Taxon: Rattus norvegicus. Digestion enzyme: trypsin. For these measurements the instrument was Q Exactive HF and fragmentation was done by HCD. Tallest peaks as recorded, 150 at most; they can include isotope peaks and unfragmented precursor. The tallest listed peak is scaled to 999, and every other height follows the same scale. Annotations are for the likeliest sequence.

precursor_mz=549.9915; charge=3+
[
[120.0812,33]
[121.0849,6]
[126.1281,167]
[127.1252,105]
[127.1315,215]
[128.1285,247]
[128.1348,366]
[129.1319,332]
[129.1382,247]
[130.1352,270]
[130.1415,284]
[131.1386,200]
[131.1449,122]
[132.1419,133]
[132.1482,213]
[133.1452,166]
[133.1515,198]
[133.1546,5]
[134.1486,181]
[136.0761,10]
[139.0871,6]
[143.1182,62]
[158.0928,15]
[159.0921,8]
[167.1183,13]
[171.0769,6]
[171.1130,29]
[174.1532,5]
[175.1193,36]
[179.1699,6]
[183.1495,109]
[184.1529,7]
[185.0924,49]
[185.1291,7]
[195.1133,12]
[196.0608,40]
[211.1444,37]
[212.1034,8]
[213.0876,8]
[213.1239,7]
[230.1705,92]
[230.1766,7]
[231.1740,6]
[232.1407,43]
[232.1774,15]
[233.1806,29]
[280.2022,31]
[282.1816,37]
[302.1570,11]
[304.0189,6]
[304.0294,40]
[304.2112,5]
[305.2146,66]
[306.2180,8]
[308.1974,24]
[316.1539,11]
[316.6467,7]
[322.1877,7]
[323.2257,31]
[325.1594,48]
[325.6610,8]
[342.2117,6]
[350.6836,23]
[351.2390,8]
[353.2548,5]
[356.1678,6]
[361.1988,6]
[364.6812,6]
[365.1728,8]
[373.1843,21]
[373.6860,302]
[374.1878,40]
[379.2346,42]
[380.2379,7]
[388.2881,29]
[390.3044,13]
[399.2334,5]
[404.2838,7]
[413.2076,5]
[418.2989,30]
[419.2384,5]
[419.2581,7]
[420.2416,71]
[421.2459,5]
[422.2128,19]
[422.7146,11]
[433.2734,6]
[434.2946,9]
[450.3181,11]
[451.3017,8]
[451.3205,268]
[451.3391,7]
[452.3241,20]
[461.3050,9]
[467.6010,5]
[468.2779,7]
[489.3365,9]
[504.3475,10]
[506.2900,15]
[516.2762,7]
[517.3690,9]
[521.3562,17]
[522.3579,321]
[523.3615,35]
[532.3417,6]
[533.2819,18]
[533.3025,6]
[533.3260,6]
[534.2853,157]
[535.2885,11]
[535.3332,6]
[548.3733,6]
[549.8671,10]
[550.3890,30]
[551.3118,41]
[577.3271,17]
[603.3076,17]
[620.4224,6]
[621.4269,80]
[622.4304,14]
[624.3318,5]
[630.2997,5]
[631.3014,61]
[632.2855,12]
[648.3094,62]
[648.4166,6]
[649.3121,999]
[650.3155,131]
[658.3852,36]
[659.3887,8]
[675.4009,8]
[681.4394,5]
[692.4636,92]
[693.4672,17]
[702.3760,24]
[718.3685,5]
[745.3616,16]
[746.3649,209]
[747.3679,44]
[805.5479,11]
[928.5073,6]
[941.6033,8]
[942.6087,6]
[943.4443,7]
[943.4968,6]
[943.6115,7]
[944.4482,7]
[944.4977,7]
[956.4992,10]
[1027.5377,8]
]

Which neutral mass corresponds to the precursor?
1646.953 Da, which is the difference m/z − 1.00728 multiplied by 3.

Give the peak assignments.
y1 +K[TMTpro] (451.3205), y2 +A (522.3579), y3 +V (621.4269), y4 +A (692.4636), y5 +I (805.5479), b1 +[TMTpro]-D (420.2416), b2 +N (534.2853), b3 +D (649.3121), b4 +P (746.3649), b6 +PI (956.4992), b7 +A (1027.5377), y1-NH3 (434.2946), y2-H2O (504.3475), b2-H2O (516.2762), b3-H2O (631.3014), b3-NH3 (632.2855), a2 (506.2900), a4 (718.3685), a6 (928.5073), internal AV-CO (143.1182), internal PP-CO (167.1183), internal AV (171.1130), internal PI-CO (183.1495), internal DP-CO (185.0924), internal IA (185.1291), internal PP (195.1133), internal PI (211.1444), internal DP (213.0876), internal PIA (282.1816), internal PPI (308.1974), internal PPIA (379.2346), tag ion (305.2146), tag reporter (126.1281), tag reporter (127.1252), tag reporter (127.1315), tag reporter (128.1285), tag reporter (128.1348), tag reporter (129.1319), tag reporter (129.1382), tag reporter (130.1352), tag reporter (130.1415), tag reporter (131.1386), tag reporter (131.1449), tag reporter (132.1419), tag reporter (132.1482), tag reporter (133.1452), tag reporter (133.1515), tag reporter (133.1546), tag reporter (134.1486), internal PI-CO 13C (184.1529), tag ion 13C (306.2180), internal PPIA 13C (380.2379), b1 13C (421.2459), y1 13C (452.3241), y2 13C (523.3615), b2 13C (535.2885), y3 13C (622.4304), b3 13C (650.3155), y4 13C (693.4672), b4 13C (747.3679)

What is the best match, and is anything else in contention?
1. [TMTpro]-DNDPPIAVAK[TMTpro] (confidence 0.99)